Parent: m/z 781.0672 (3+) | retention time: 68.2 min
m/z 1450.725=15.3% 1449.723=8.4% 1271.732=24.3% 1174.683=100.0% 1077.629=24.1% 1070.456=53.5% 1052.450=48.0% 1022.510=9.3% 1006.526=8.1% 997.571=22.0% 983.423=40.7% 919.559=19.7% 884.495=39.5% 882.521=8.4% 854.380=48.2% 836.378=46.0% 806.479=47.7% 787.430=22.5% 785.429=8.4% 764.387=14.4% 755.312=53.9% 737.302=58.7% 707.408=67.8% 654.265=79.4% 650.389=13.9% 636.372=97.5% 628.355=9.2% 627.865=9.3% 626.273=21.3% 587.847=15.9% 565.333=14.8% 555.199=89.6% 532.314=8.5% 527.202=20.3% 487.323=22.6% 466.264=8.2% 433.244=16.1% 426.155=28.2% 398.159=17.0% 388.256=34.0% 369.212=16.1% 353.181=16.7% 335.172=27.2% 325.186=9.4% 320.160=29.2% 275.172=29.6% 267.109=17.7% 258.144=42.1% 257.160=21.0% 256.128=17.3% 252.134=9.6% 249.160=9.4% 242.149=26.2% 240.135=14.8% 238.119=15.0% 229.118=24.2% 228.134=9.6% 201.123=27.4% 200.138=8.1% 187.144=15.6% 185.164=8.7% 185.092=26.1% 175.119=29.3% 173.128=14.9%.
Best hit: GC[Carbamidomethyl]AHEVTVESPPGTLVGYVLQK
Conf.: secure, 99%
PTMs: carbamidomethylation on C2 | Monoisotopic mass: 2340.1784 Da | Mass error: +0.6 ppm | Intensity explained: 83% | Bond coverage: 16 of 21 | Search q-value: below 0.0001 | Precursor neutral mass: 2340.180 Da | Order not fixed by the main ion series: G1-H4, G13-T14, Q21-K22
Assigned peaks: 275.172 = y2; 388.256 = y3; 487.323 = y4; 650.389 = y5; 707.408 = y6; 806.479 = y7; 919.559 = y8; 1077.629 = y10; 1174.683 = y11; 587.847 = y11^2+; 1271.732 = y12; 636.372 = y12^2+; 426.155 = b4; 555.199 = b5; 654.265 = b6; 755.312 = b7; 854.380 = b8; 983.423 = b9; 1070.456 = b10; 257.160 = y2-18; 258.144 = y2-17; 785.429 = y15-17^2+; 737.302 = b7-18; 836.378 = b8-18; 1052.450 = b10-18; 398.159 = a4; 527.202 = a5; 626.273 = a6; 173.128 = internal-VT-28; 185.092 = internal-SP; 201.123 = internal-VT; 229.118 = internal-EV; 238.119 = internal-PGT-18; 242.149 = internal-LQ; 252.134 = internal-PPG; 256.128 = internal-PGT; 267.109 = internal-HE; 320.160 = internal-VGY; 353.181 = internal-PPGT; 369.212 = internal-PGTL; 433.244 = internal-LVGY; 466.264 = internal-PPGTL; 565.333 = internal-PPGTLV

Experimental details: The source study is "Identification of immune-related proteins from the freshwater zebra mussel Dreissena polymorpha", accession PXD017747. The sample under study is from Dreissena polymorpha. Hemolymph centrifuged into hemocytes (Tri-reagent extraction) and plasma (acetone precipitation); short SDS-PAGE migration, single band, trypsin digestion; nanoLC C18 90 min gradient, Q Exactive HF data-dependent Top20, spectral counting. Enzymatic digestion was performed using trypsin. Spectra were acquired on Q Exactive HF.